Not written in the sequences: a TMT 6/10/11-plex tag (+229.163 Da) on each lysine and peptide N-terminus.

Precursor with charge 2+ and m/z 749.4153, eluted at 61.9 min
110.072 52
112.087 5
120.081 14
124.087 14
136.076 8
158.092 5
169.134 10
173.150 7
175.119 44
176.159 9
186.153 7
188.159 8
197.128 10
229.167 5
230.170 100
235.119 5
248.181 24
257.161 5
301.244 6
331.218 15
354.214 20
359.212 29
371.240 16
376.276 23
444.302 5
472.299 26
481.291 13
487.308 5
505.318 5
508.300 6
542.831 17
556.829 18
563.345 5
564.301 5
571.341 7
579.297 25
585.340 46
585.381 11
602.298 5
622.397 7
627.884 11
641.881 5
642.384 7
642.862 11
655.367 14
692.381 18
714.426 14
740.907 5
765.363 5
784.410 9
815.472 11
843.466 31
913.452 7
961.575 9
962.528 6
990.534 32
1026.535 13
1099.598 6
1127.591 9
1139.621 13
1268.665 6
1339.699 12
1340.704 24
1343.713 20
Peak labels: H immonium (110.07) | R-NH3 immonium (112.09) | F immonium (120.08) | y1-NH3 (158.09) | internal PV-CO (169.13) | y1 (175.12) | internal PV (197.13) | whole tag (230.17) | internal HP (235.12) | y2-NH3 (257.16) | a1 (331.22) | y3-NH3 (354.21) | b1 (359.21) | y3 (371.24) | a2 (444.30) | b2 (472.30) | y4 (508.30) | b7^2+ (564.30) | b3 (585.38) | y5 (655.37) | b4 (714.43) | precursor-NH3^2+ (740.91) | y6 (784.41) | a5 (815.47) | b5 (843.47) | y7 (913.45) | b6 (990.53) | y8 (1026.54) | a7 (1099.60) | b7 (1127.59) | y9 (1139.62)
Best match: EILEEFHPVR (99%)
Molecular formula: C66[13C]4H109N16[15N]O19
Theoretical neutral mass: 1496.8190 Da
Precursor mass error: -2.0 ppm
Protein match: NADH:ubiquinone oxidoreductase subunit C2 (NDUFC2, A0A5F5PYN9)
Organism: Equus caballus
Precursor neutral mass: 1496.816 Da

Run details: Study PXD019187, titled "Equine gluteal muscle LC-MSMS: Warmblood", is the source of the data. This sample is of Equus caballus origin. Sample conditions: strain: Warmblood; material: gluteus medius muscle; mixed groups: myofibrillar myopathy and control horses in one TMT10 set; extract: RIPA buffer protein extract, tryptic peptides. Peptides were generated by digestion with trypsin. Acquisition instrument: Q Exactive HF.